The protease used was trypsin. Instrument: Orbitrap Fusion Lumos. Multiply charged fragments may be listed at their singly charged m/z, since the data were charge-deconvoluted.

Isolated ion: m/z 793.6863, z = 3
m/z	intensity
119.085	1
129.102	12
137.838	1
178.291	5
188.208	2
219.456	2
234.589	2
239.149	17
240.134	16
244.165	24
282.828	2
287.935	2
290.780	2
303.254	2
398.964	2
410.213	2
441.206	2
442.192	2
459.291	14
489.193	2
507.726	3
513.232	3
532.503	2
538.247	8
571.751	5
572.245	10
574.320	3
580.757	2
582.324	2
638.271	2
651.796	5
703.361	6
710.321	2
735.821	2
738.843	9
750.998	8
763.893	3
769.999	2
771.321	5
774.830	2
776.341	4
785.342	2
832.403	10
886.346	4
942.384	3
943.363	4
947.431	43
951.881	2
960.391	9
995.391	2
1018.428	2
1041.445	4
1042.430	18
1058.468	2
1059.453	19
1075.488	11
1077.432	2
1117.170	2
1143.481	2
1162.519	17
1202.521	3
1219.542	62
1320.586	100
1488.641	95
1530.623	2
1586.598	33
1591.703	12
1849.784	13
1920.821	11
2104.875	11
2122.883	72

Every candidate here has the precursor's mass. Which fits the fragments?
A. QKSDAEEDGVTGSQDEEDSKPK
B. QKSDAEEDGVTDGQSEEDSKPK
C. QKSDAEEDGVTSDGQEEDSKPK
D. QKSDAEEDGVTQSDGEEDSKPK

Which one? A, QKSDAEEDGVTGSQDEEDSKPK.

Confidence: 0.99
Fragment assignments:
244.165: y2+ +PK
459.291: y4+ +SK
574.320: y5+ +D
703.361: y6+ +E
832.403: y7+ +E
947.431: y8+ +D
1075.488: y9+ +Q
538.247: y9++
1162.519: y10+ +S
1219.542: y11+ +G
1320.586: y12+ +T
738.843: y14++ +GV
1591.703: y15+ +D
1849.784: y17+ +EE
1920.821: y18+ +A
1018.428: y19++ +D
2122.883: y20+ +S
750.998: y21+++ +K
960.391: b9+
1059.453: b10+ +V
580.757: b11++ +T
129.102: y1-H2O+
1058.468: y9-NH3+
1202.521: y11-NH3+
651.796: y12-H2O++
2104.875: y20-H2O+
239.149: b2-H2O+
240.134: b2-NH3+
441.206: b4-H2O+
442.192: b4-NH3+
513.232: b5-NH3+
771.321: b7-NH3+
886.346: b8-NH3+
942.384: b9-H2O+
943.363: b9-NH3+
1041.445: b10-H2O+
1042.430: b10-NH3+
1143.481: b11-NH3+
571.751: b11-H2O++
572.245: b11-NH3++
1530.623: b15-NH3+
951.881: b18-H2O++
995.391: b19-H2O++